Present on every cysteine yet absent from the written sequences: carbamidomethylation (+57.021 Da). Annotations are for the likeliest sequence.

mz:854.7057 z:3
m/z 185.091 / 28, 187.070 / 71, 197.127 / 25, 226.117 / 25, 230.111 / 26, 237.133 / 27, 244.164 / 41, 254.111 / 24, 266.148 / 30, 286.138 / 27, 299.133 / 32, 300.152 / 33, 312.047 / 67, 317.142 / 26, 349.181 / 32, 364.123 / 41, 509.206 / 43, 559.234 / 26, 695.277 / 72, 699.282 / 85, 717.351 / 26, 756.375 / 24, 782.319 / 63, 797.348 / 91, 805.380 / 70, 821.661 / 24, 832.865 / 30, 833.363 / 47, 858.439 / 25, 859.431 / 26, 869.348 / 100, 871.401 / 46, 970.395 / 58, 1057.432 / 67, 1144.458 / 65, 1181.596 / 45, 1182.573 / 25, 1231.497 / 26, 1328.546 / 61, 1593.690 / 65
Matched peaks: 349.181 is y3 +SSR; 509.206 is y4 +C; 695.277 is y5 +W; 782.319 is y6 +S; 869.348 is y7 +S; 970.395 is y8 +T; 1057.432 is y9 +S; 1144.458 is y10 +S; 1231.497 is y11 +S; 1328.546 is y12 +P; 187.070 is b2 +DA; 300.152 is b3 +L; 559.234 is b6 +GDS; 871.401 is b9 +LQA; 699.282 is y13-H3PO4++; 1593.690 is y15-H3PO4; 797.348 is y15-H3PO4++; 832.865 is y16-H3PO4++; 185.091 is int PS; 197.127 is int PV; 286.138 is int LGD; 364.123 is int PVS(+79.97); 833.363 is y16-H3PO4++ isotope
ID: DALGDSLQAPVS(+79.97)PSSSTSSWCSSR [0.90]
PTMs: phosphorylation on S12
Molecular formula: C101H161N30O44PS
Bond coverage: 14 of 23
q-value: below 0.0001
Neutral mass: 2561.095 Da
Order not fixed by the main ion series: D1-A2, G4-S6, L7-A9, P10-S12, S22-R24

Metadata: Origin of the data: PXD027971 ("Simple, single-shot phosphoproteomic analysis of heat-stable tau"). The study covers Macaca mulatta and Rattus norvegicus. Conditions of this sample: material: dorsolateral prefrontal cortex; time: 25.3 years of age; age group: aged; extract: heat-stable fraction, TiO2 phosphopeptide enrichment. The proteins were cleaved with trypsin. The spectra were recorded on Q Exactive.